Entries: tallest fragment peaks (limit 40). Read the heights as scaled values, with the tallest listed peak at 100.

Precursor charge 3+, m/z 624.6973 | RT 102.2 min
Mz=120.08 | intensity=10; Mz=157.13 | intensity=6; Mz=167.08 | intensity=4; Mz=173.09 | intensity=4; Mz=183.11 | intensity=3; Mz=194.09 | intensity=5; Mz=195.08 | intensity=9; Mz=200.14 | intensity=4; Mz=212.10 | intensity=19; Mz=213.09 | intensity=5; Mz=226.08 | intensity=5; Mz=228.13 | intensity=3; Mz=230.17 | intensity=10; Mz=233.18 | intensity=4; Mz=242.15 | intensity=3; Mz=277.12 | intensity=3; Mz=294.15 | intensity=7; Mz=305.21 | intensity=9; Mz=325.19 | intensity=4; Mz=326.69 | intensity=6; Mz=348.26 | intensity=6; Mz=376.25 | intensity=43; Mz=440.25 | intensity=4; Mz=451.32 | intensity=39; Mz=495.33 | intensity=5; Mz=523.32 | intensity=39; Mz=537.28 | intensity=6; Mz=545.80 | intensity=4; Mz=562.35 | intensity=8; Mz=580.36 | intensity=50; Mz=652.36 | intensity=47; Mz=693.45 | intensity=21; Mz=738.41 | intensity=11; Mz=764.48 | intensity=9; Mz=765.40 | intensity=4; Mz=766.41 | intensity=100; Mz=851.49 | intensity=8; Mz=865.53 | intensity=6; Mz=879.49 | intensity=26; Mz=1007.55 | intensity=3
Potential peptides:
#1 [TMTpro]-AFENLQTAIEK[TMTpro] (0.99)
Formula: C72[13C]14H140N16[15N]4O25 | Error: +2.7 ppm | Share of listed intensity explained: 82% | Bonds covered: 10 of 10 | Protein match: Protein associated with LIN7 2, MAGUK p55 family member (Pals2, B5DFE0) | Location: 542-552 | Species: Rattus norvegicus | Neutral mass: 1871.070 Da | Residues whose order the peaks leave open: none
Marked peaks: 120.08 (immonium F), 173.09 (internal TA), 200.14 (internal NL-CO), 228.13 (internal NL), 242.15 (internal LQ), 277.12 (internal FE), 305.21 (cleaved tag), 348.26 (a1), 376.25 (b1), 451.32 (y1), 495.33 (a2), 523.32 (b2), 562.35 (y2-H2O), 580.36 (y2), 652.36 (b3), 693.45 (y3), 738.41 (a4), 764.48 (y4), 766.41 (b4), 851.49 (a5), 865.53 (y5), 879.49 (b5), 1007.55 (b6)

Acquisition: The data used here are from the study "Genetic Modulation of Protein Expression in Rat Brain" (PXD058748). The sample was prepared from Rattus norvegicus. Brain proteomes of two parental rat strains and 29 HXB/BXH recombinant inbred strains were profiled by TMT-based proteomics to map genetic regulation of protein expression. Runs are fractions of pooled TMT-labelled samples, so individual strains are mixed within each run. Recorded for this sample: material: whole brain. Proteolysis was carried out with trypsin. Instrument = Orbitrap Fusion; fragmentation = HCD.